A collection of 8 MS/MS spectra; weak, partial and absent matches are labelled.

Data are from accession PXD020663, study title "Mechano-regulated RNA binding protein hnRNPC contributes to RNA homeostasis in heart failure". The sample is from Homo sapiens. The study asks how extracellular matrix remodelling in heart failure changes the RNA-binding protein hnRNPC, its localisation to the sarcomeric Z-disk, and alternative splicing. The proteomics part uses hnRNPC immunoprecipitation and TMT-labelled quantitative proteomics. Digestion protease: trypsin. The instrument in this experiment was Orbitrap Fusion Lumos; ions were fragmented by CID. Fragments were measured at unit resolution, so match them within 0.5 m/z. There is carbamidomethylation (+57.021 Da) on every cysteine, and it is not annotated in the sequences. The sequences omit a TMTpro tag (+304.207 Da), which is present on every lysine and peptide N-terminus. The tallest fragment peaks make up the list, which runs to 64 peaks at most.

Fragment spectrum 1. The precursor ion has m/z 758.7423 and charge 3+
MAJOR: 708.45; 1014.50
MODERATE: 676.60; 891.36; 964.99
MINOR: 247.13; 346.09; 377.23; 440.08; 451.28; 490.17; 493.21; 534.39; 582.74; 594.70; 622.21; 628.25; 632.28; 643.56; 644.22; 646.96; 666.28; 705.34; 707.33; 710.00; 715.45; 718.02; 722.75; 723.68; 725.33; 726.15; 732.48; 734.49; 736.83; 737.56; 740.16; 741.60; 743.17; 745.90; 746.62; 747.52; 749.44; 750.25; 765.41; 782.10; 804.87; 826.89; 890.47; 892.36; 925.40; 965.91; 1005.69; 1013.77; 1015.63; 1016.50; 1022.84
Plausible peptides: unidentified

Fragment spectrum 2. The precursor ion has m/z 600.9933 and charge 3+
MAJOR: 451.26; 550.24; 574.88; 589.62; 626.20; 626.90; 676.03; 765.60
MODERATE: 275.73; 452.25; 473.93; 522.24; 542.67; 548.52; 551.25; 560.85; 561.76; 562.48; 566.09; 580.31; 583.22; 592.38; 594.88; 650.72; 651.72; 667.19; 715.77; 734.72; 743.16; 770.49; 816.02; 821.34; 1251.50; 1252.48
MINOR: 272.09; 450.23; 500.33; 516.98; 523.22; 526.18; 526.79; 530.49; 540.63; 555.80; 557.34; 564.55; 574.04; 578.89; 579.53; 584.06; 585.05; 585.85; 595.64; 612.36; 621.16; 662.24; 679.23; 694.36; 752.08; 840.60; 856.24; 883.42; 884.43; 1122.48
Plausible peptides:
1. GTDQSTMPEVK (prob. 55%)
Explained peaks:
- 275.73: y2(2+)
- 451.26: y1
- 452.25: y1 13C
- 548.52: y7(2+)
- 550.24: y2 or a3
- 561.76: b8(2+)
- 594.88: p-H2O(3+)
- 612.36: y8(2+)
- 626.20: b9(2+)
- 676.03: b10(2+)
- 679.23: y3
- 1122.48: b8
- 1251.50: b9
- 1252.48: b9 13C

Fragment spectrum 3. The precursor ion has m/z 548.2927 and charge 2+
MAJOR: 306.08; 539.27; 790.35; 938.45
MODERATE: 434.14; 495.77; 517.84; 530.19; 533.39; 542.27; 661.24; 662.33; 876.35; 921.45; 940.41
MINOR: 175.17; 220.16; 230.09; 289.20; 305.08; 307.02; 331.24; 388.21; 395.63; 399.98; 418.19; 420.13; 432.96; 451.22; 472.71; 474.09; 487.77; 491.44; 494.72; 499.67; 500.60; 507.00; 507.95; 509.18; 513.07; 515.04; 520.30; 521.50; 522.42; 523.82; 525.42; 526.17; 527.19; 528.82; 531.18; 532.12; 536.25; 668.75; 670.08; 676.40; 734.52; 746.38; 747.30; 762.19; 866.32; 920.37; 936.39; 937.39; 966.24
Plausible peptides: unidentified

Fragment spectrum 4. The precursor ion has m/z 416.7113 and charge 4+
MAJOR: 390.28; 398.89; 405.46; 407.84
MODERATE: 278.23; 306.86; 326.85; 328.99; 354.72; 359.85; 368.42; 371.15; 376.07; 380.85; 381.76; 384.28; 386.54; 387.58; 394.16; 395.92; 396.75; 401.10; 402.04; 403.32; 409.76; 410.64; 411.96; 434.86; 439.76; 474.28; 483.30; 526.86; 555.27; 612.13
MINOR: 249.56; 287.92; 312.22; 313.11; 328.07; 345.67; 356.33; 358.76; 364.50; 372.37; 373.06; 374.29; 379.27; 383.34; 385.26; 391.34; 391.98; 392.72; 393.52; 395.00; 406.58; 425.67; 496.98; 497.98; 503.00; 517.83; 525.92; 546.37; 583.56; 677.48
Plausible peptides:
1. RASVCSSGGGEHR (prob. 85%)
Explained peaks:
- 306.86: y6(2+)
- 312.22: y2
- 359.85: b4(2+)
- 439.76: b5(2+)
- 483.30: b6(2+)
- 526.86: b7(2+)
- 555.27: y5
- 612.13: y6 or b10(2+)

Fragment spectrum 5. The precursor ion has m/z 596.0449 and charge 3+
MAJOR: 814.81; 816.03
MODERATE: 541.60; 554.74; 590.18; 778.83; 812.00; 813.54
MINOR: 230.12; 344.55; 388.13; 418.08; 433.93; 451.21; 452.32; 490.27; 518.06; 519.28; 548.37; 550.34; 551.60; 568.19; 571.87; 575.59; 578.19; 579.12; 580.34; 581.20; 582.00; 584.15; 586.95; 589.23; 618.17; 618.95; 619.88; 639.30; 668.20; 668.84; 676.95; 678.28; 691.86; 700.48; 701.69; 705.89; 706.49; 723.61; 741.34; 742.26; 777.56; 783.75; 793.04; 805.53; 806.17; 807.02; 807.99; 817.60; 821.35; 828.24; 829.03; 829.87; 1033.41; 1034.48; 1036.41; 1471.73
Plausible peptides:
1. EKLEQVK (prob. 65%)
Explained peaks:
- 451.21: y1
- 452.32: y1 13C
- 490.27: b3(2+)
- 554.74: b4(2+)
- 590.18: p-H2O(3+)
- 618.95: b5(2+)
- 676.95: y6(2+)
- 678.28: y3

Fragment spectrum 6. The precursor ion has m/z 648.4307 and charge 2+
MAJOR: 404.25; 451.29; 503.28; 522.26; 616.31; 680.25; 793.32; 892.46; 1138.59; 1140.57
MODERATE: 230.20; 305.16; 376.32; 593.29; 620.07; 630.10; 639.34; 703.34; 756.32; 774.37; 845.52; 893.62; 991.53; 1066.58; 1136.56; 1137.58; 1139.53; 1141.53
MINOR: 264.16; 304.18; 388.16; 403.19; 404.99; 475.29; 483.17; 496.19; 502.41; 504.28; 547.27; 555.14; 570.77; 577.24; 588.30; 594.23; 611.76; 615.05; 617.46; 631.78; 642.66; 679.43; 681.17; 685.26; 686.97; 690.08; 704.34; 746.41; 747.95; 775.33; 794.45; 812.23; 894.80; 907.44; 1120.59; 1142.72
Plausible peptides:
1. VVISAAK (prob. 90%)
Explained peaks:
- 376.32: a1
- 404.25: b1
- 451.29: y1
- 475.29: a2
- 503.28: b2
- 522.26: y2
- 588.30: a3
- 593.29: y3
- 594.23: y3 13C
- 616.31: b3
- 617.46: b3 13C
- 639.34: p-H2O(2+)
- 680.25: y4
- 681.17: y4 13C
- 685.26: b4-H2O
- 703.34: b4
- 704.34: b4 13C
- 746.41: a5
- 756.32: b5-H2O
- 774.37: b5
- 793.32: y5
- 794.45: y5 13C
- 845.52: b6
- 892.46: y6
- 893.62: y6 13C

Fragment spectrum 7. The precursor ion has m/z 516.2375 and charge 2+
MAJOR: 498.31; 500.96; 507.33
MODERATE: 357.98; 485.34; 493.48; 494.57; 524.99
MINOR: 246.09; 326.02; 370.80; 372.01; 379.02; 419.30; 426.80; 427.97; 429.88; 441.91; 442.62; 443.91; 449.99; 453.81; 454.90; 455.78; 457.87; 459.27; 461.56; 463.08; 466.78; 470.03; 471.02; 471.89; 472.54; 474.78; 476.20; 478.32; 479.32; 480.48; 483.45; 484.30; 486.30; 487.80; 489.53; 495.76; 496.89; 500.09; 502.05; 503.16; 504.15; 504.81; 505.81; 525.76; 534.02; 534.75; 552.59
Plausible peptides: unknown

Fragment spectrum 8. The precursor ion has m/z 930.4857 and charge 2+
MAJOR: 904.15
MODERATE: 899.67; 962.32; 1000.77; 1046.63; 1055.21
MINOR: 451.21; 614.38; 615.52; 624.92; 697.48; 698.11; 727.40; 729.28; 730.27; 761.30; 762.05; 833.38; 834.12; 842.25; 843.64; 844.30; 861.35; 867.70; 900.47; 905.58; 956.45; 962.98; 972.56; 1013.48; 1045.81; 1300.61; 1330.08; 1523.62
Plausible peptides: no reliable match